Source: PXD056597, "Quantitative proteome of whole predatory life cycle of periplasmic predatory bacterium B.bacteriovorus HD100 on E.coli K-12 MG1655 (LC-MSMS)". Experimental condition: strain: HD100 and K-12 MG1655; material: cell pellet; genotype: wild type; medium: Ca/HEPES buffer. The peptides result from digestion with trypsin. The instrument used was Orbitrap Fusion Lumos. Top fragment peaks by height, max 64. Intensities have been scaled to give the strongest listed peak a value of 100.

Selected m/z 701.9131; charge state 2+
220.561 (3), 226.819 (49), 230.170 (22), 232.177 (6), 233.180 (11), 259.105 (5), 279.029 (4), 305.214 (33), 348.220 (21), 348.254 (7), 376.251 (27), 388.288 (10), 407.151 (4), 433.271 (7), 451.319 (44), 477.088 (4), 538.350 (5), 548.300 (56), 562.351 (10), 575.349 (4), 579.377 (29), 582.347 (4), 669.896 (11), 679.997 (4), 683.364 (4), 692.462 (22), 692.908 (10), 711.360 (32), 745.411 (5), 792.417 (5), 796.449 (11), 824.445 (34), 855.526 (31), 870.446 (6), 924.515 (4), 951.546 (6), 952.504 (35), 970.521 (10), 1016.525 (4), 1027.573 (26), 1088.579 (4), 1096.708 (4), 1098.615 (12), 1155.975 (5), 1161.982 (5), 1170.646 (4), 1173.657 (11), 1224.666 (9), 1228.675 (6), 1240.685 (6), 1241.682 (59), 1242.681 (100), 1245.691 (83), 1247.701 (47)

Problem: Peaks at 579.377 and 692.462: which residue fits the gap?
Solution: The interval measures 113.085 and matches leucine or isoleucine (L/I), residue mass 113.084.

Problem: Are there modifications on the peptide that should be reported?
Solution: Yes, it carries a TMTpro tag on the N-terminus and a TMTpro tag on K7.

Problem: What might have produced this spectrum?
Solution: [+304.2071]-AGDYLQK[+304.2071] (prob. 0.99)

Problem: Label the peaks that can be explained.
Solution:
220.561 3 none
226.819 49 none
230.170 22 none
232.177 6 none
233.180 11 none
259.105 5 none
279.029 4 none
305.214 33 tag ion
348.220 21 none
348.254 7 a1
376.251 27 b1
388.288 10 none
407.151 4 none
433.271 7 b2
451.319 44 y1
477.088 4 none
538.350 5 none
548.300 56 b3
562.351 10 y2-NH3
575.349 4 none
579.377 29 y2
582.347 4 none
669.896 11 none
679.997 4 none
683.364 4 a4
692.462 22 y3
692.908 10 p-H2O++
711.360 32 b4
745.411 5 none
792.417 5 none
796.449 11 a5
824.445 34 b5
855.526 31 y4
870.446 6 none
924.515 4 a6
951.546 6 none
952.504 35 b6
970.521 10 none
1016.525 4 none
1027.573 26 y6
1088.579 4 none
1096.708 4 none
1098.615 12 none
1155.975 5 none
1161.982 5 none
1170.646 4 none
1173.657 11 none
1224.666 9 none
1228.675 6 none
1240.685 6 none
1241.682 59 none
1242.681 100 none
1245.691 83 none
1247.701 47 none

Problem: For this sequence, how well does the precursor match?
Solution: Calc. m/z 701.9129, error +0.2 ppm.

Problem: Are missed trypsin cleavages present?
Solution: None present.

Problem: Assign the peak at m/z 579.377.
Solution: The peak at m/z 579.377 is assigned to y2, which represents the last 2 residues (QK), charge 1+.

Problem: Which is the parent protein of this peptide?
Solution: Uncharacterized protein (Bd2132, Q6ML85), residues 199 to 205.